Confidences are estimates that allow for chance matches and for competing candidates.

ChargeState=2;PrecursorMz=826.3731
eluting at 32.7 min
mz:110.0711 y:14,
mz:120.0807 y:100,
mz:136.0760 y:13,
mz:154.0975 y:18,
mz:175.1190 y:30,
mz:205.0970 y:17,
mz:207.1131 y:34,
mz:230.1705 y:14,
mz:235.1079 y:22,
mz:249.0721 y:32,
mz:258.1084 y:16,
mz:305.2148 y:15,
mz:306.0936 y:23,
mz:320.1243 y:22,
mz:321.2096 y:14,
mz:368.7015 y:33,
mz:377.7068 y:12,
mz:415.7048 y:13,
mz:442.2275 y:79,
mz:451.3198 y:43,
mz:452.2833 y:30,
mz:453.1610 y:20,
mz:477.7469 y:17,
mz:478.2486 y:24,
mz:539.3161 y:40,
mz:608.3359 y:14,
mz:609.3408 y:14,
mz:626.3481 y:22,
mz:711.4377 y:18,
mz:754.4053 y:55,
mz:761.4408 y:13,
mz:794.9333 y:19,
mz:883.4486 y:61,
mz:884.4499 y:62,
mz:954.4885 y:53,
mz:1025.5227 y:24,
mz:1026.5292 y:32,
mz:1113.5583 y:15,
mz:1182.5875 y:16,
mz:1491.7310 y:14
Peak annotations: 120.0807: F immonium, 205.0970: int FG, 207.1131: int SF-28, 235.1079: int SF, 249.0721: y2, 258.1084: int QE, 305.2148: intact tag, 306.0936: y3, 320.1243: int FGD, 452.2833: b1, 453.1610: y4, 539.3161: b2, 608.3359: b3-18, 626.3481: b3, 754.4053: b4, 883.4486: b5, 884.4499: b5 M+1, 954.4885: b6, 1025.5227: b7
Putative peptide: [+304.2071]-FSSQEAASSFGDD (0.99)
Formula: C64[13C]7H103N15[15N]2O28; Backbone bonds with an ion: 10 of 12; Source protein: Propionyl-CoA carboxylase alpha chain, mitochondrial (Pcca, Q91ZA3); Organism: Mus musculus; Neutral mass: 1650.732 Da; Termini: one end was not made by the enzyme; Order not fixed by the main ion series: none

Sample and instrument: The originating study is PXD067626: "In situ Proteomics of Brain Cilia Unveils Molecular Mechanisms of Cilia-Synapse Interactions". The sample under study is from Mus musculus. The peptides come from proteins digested with trypsin. Fragmentation: HCD.